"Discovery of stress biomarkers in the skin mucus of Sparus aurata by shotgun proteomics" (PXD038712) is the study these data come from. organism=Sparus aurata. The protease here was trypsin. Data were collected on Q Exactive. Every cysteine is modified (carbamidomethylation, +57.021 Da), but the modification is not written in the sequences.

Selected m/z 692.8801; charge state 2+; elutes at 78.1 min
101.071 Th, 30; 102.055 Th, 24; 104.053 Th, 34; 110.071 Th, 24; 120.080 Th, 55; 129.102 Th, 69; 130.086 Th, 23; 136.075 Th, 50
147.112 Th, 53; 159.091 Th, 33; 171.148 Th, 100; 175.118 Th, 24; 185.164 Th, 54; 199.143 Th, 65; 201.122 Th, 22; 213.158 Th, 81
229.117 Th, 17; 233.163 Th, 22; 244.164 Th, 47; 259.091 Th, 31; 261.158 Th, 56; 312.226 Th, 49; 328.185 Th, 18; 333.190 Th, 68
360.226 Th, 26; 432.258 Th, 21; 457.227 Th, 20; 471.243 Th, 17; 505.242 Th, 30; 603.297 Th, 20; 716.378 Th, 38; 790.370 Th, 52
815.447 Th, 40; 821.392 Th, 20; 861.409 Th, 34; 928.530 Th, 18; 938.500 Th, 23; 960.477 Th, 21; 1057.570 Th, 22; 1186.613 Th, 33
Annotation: y1 +K 147.11, y2 +P 244.16, y5 +EET 603.30, y6 +I 716.38, y7 +V 815.45, y8 +I 928.53, y9 +E 1057.57, y10 +E 1186.61, b2 +VV 199.14, b3 +E 328.19, b4 +E 457.23, y1-H2O 129.10, y1-NH3 130.09, a2 171.15, internal VEEI 471.24, immonium E 102.06
Top candidate: VVEEIVIEETPK [very high]
Formula: C62H105N13O22
Precursor mass error: -2.9 ppm
Matched intensity: 41%
Backbone bonds with an ion: 8 of 11
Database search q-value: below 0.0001
Source protein: Thymopoietin b (TMPO, A0A671VAU6)
Species: Sparus aurata
Stretches of unproven order: E8-T10